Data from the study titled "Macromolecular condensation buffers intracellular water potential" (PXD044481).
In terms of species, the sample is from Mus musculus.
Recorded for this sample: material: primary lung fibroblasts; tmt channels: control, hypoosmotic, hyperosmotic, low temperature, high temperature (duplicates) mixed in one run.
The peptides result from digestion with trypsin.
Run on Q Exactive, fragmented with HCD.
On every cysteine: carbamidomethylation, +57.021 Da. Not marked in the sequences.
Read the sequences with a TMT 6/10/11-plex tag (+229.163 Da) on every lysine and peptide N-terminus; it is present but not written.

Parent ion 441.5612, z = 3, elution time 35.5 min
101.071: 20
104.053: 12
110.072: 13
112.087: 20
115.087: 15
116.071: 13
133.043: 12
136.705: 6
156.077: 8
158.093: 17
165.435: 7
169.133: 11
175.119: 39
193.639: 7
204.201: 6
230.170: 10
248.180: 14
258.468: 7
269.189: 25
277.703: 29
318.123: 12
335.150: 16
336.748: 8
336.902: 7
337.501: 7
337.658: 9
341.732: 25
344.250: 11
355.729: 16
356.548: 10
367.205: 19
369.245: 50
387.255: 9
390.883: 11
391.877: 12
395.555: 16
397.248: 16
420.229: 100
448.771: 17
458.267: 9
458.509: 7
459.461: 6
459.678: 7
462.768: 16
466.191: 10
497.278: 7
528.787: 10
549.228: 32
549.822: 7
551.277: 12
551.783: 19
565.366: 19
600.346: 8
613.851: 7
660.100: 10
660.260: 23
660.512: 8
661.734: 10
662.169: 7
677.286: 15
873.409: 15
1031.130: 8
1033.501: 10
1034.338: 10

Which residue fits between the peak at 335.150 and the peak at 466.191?
The gap is 131.041, which matches methionine (M), residue mass 131.040.

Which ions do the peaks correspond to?
101.071 (immonium Q) | 104.053 (immonium M) | 112.087 (immonium R-NH3) | 133.043 (immonium C(cam)) | 158.093 (y1-NH3) | 175.119 (y1) | 193.639 (b1^2) | 230.170 (cleaved tag) | 318.123 (y2-NH3) | 335.150 (y2) | 355.729 (b4^2) | 420.229 (precursor-CH4SO^3) | 466.191 (y3) | 549.228 (y4-CH4SO) | 565.366 (b3-NH3) | 677.286 (y5-CH4SO) | 873.409 (y7-CH4SO)

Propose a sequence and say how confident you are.
RPVQM[Oxidation]MCR, probable